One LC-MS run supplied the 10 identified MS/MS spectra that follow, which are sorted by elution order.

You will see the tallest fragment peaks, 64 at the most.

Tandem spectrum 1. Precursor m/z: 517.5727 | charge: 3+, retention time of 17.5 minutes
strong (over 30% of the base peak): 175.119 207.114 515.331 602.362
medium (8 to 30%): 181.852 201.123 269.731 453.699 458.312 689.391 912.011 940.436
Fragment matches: 175.119 (y1) | 458.312 (y4) | 515.331 (y5) | 602.362 (y6) | 689.391 (y7) | 207.114 (a2)
Best candidate: YAM[+15.9949]HNDNSSGGLIR - 90%
Modifications: oxidation on M3; Formula: C63H99N21O23S; Precursor mass error: +1.2 ppm; Residues the ladder does not order: Y1-N7, G11-I13

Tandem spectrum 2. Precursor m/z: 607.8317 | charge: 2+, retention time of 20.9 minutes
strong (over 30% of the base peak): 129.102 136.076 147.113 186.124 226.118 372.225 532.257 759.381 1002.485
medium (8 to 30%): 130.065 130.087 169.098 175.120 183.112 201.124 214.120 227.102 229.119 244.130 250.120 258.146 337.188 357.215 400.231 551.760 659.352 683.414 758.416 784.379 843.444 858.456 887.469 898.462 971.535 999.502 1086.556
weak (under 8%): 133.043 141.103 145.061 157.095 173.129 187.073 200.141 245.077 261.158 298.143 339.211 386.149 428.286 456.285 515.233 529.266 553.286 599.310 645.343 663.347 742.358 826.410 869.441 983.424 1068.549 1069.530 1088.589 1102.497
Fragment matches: 147.113 (y1) | 372.225 (y3) | 532.257 (y4) | 645.343 (y5) | 759.381 (y6) | 858.456 (y7) | 971.535 (y8) | 1086.556 (y9) | 244.130 (b2) | 357.215 (b3) | 456.285 (b4) | 683.414 (b6) | 843.444 (b7) | 1068.549 (b9) | 129.102 (y1-H2O) | 130.087 (y1-NH3) | 258.146 (y2-NH3) | 515.233 (y4-NH3) | 742.358 (y6-NH3) | 1069.530 (y9-NH3) | 226.118 (b2-H2O) | 227.102 (b2-NH3) | 826.410 (b7-NH3) | 428.286 (a4) | 186.124 (internal-VN-CO) | 201.124 (internal-DL-CO) | 214.120 (internal-VN) | 229.119 (internal-DL) | 386.149 (internal-C[+57.0215]PQ) | 133.043 (immonium C(cam))
Best candidate: KDLVNIC[+57.0215]PQK - 99%
Modifications: carbamidomethylation on C7; Formula: C52H91N15O16S; Precursor mass error: -0.0 ppm; Residues the ladder does not order: P8-Q9

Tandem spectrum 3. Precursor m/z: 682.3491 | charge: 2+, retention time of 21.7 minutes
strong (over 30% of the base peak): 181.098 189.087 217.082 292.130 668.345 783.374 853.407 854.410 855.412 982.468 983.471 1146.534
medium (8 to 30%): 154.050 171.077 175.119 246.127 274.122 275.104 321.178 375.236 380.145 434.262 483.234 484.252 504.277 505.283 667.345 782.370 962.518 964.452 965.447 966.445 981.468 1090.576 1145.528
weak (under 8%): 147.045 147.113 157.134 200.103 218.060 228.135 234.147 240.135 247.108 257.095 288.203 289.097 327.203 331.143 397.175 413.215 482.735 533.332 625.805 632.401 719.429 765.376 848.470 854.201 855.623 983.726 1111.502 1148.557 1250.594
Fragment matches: 147.113 (y1) | 234.147 (y2) | 321.178 (y3) | 434.262 (y4) | 533.332 (y5) | 632.401 (y6) | 719.429 (y7) | 848.470 (y8) | 962.518 (y9) | 1090.576 (y11) | 1250.594 (y12) | 625.805 (y12 2+) | 274.122 (b2) | 331.143 (b3) | 246.127 (a2)
Best candidate: LC[+57.0215]GANESVVISSK - 90%
Modifications: carbamidomethylation on C2; Formula: C56H98N16O21S; Precursor mass error: +1.7 ppm; Residues the ladder does not order: none

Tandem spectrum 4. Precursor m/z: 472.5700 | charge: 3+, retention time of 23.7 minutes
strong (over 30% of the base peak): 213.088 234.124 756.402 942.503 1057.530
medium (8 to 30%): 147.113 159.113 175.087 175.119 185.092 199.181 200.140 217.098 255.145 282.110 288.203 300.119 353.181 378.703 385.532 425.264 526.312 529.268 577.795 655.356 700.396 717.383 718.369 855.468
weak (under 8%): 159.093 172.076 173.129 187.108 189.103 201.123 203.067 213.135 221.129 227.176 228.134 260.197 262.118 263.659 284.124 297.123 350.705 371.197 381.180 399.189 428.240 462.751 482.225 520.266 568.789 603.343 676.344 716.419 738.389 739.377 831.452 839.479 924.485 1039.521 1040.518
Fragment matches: 175.119 (y1) | 288.203 (y2) | 425.264 (y3) | 213.135 (y3 2+) | 526.312 (y4) | 263.659 (y4 2+) | 655.356 (y5) | 756.402 (y6) | 378.703 (y6 2+) | 855.468 (y7) | 428.240 (y7 2+) | 942.503 (y8) | 1057.530 (y9) | 529.268 (y9 2+) | 353.181 (y9 3+) | 577.795 (y10 2+) | 385.532 (y10 3+) | 262.118 (b2) | 255.145 (y4-NH3 2+) | 738.389 (y6-H2O) | 739.377 (y6-NH3) | 924.485 (y8-H2O) | 462.751 (y8-H2O 2+) | 1039.521 (y9-H2O) | 520.266 (y9-H2O 2+) | 568.789 (y10-H2O 2+) | 234.124 (a2) | 159.113 (internal-SV-CO) | 173.129 (internal-VT-CO) | 185.092 (internal-PD-CO) | 187.108 (internal-SV) | 201.123 (internal-VT) | 203.067 (internal-DS) | 213.088 (internal-PD) | 282.110 (internal-PDS-H2O) | 300.119 (internal-PDS) | 399.189 (internal-PDSV)
Best candidate: NFPDSVTETHLR - 99%
Modifications: none; Formula: C61H94N18O21; Precursor mass error: +2.9 ppm; Residues the ladder does not order: N1-F2

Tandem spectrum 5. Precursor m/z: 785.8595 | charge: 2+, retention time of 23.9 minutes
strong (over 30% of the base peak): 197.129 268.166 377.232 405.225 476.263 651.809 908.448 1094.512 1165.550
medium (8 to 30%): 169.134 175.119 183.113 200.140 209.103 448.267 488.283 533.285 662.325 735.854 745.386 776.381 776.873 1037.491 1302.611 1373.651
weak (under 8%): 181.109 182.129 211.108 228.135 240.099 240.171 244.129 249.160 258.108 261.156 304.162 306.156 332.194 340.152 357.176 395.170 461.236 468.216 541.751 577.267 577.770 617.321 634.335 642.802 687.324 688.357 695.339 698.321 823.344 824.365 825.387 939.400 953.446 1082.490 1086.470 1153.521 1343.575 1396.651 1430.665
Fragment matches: 261.156 (y2) | 332.194 (y3) | 461.236 (y4) | 695.339 (y6) | 824.365 (y7) | 939.400 (y8) | 1086.470 (y9) | 1343.575 (y11) | 228.135 (b2) | 357.176 (b3) | 244.129 (y2-NH3) | 211.108 (b2-NH3) | 340.152 (b3-NH3) | 468.216 (b4-NH3) | 200.140 (a2)
Best candidate: QVEQFDESFEANK - 90%
Modifications: none; Formula: C68H99N17O26; Precursor mass error: +6.2 ppm; Residues the ladder does not order: Q1-V2, S8-F9, N12-K13

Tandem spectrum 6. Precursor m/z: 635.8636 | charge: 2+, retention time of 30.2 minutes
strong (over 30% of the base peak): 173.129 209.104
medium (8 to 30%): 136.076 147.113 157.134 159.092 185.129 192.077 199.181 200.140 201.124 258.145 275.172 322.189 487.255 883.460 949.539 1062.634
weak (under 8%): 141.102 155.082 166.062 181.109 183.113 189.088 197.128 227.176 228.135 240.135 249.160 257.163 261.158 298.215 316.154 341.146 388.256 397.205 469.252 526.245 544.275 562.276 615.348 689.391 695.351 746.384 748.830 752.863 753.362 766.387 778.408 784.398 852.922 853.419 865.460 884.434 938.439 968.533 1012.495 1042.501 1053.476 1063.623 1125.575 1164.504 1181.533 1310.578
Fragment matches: 147.113 (y1) | 275.172 (y2) | 388.256 (y3) | 689.391 (y6) | 949.539 (y8) | 1062.634 (y9) | 209.104 (b2) | 322.189 (b3) | 469.252 (b4) | 784.398 (b7) | 883.460 (b8) | 257.163 (y2-H2O) | 258.145 (y2-NH3) | 766.387 (b7-H2O) | 865.460 (b8-H2O) | 181.109 (a2) | 316.154 (internal-IDS)
Best candidate: AHLFIDSVIQK - 99%
Modifications: none; Formula: C59H95N15O16; Precursor mass error: +3.6 ppm; Residues the ladder does not order: A1-H2, D6-S7
Likely interfering peptide: SISLDTYIEHMKPDQK [z=3] - 201.124 (b2) | 487.255 (y4) | 615.348 (y5) | 746.384 (y6) | 1012.495 (y8) | 1125.575 (y9)

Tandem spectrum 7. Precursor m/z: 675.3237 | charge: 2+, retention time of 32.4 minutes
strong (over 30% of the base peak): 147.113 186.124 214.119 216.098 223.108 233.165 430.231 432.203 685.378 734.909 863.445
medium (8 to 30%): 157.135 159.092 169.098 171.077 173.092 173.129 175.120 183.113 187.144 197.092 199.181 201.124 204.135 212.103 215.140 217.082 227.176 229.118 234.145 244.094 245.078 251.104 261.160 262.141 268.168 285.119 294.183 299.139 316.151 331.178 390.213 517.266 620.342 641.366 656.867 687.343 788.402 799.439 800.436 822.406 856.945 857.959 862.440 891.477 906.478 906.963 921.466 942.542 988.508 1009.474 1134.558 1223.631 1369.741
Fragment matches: 147.113 (y1) | 294.183 (y2) | 641.366 (y5) | 891.477 (y7) | 1134.558 (y9) | 216.098 (b2)
Best candidate: TNENSYSFLFK - 90%
Modifications: none; Formula: C62H88N14O20; Precursor mass error: +2.2 ppm; Residues the ladder does not order: T1-N2, E3-N4, S5-Y6, S7-L9

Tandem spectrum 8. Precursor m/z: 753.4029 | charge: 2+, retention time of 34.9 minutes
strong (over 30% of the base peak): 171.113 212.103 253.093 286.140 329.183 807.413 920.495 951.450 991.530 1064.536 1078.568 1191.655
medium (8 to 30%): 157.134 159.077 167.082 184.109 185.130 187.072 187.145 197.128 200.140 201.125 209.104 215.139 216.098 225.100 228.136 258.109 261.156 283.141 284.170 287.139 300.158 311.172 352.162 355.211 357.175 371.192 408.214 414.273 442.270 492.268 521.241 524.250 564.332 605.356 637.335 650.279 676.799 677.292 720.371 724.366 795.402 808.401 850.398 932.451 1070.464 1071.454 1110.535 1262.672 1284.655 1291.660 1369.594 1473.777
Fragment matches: 261.156 (y2) | 521.241 (y4) | 650.279 (y5) | 850.398 (y7) | 951.450 (y8) | 1064.536 (y9) | 1291.660 (y11) | 215.139 (b2) | 329.183 (b3) | 442.270 (b4) | 524.250 (y9-NH3 2+) | 637.335 (y11-H2O 2+) | 197.128 (b2-H2O) | 311.172 (b3-H2O) | 187.145 (a2) | 414.273 (a4)
Best candidate: ITNLLTSIEMENK - 99%
Modifications: none; Formula: C64H112N16O23S; Precursor mass error: +7.0 ppm; Residues the ladder does not order: I1-T2, S7-I8, M10-E11, N12-K13
Likely interfering peptide: VADALTNAVAHVDDM[+15.9949]PNALSALSDLHAHK [z=4] - 171.113 (b2) | 284.170 (y2) | 286.140 (b3) | 355.211 (y3) | 492.268 (y4) | 605.356 (y5) | 807.413 (y7) | 920.495 (y8) | 991.530 (y9) | 1078.568 (y10) | 1191.655 (y11) | 1473.777 (y14)

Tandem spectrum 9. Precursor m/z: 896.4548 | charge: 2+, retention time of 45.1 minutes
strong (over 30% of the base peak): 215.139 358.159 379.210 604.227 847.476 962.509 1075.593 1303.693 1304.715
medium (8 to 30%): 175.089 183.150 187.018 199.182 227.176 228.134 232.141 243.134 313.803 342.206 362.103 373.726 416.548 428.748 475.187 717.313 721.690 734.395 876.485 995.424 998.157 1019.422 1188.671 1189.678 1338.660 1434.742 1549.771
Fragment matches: 232.141 (y2) | 379.210 (y3) | 734.395 (y6) | 847.476 (y7) | 962.509 (y8) | 1075.593 (y9) | 1188.671 (y10) | 1303.693 (y11) | 1434.742 (y12) | 1549.771 (y13) | 243.134 (b2) | 358.159 (b3) | 604.227 (b5) | 717.313 (b6) | 215.139 (a2) | 199.182 (internal-IL-CO) | 227.176 (internal-IL) | 228.134 (internal-IN) | 362.103 (internal-DMD) | 475.187 (internal-DMDI) | 1189.678 (y10 iso1)
Best candidate: LEDMDILDINQIFGR - 99%
Modifications: none; Formula: C78H126N20O26S; Precursor mass error: +4.3 ppm; Residues the ladder does not order: L1-E2, N10-I12, G14-R15

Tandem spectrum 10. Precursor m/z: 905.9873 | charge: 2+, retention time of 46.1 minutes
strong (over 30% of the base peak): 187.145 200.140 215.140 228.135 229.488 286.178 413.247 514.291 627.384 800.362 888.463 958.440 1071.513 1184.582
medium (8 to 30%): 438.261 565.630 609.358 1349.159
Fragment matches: 800.362 (y6) | 958.440 (y8) | 1071.513 (y9) | 215.140 (b2) | 286.178 (b3) | 514.291 (b5) | 609.358 (b6-H2O) | 187.145 (a2)
Best candidate: TLALDLILSAYNDNFK - 90%
Modifications: none; Formula: C83H131N19O26; Precursor mass error: +4.8 ppm; Residues the ladder does not order: T1-L2, L4-D5, S9-A10, Y11-K16

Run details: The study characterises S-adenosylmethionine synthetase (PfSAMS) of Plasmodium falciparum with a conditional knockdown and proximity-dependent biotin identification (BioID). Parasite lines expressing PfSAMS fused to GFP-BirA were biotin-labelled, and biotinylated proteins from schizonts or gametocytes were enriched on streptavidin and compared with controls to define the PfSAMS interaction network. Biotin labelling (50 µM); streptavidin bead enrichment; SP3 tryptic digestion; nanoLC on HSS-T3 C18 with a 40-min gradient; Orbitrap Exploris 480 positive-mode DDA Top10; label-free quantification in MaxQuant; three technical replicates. Conditions of this sample: organism: Plasmodium falciparum; strain: NF54; extract: streptavidin pull-down of biotinylated proteins; method: nanoLC-MS/MS Orbitrap Exploris 480 DDA positive mode. Proteolysis was carried out with trypsin. MS/MS fragmentation: HCD.